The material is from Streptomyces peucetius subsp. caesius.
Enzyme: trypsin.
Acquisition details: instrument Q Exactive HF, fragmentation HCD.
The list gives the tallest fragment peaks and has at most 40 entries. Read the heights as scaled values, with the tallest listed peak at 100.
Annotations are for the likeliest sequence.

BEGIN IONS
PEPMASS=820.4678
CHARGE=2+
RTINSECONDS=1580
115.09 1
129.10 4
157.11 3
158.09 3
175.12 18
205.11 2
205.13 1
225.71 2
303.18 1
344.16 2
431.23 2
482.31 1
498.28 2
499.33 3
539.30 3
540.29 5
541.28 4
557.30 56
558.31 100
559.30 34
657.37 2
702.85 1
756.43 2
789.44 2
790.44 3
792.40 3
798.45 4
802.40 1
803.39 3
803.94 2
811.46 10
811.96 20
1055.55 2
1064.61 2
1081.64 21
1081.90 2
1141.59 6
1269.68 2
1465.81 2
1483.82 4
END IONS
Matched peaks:
y1: 175.12
y2: 303.18
y4: 431.23
y6: 559.30
y12: 1141.59
y13: 1269.68
y15: 1483.82
b4: 499.33
b10: 1081.64
b15: 1465.81
y1-H2O: 157.11
y1-NH3: 158.09
b4-NH3: 482.31
b10-NH3: 1064.61
prec-H2O^2: 811.46
prec-NH3^2: 811.96
Interpretation: RTIKPGTLVDGAAGQR
Posterior probability: 90%
Theoretical neutral mass: 1638.9166 Da
Intensity explained: 38%
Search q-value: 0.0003
Neutral mass: 1638.921 Da
Order taken from the database: T2-I3, P5-D10, G11-A12, A13-G14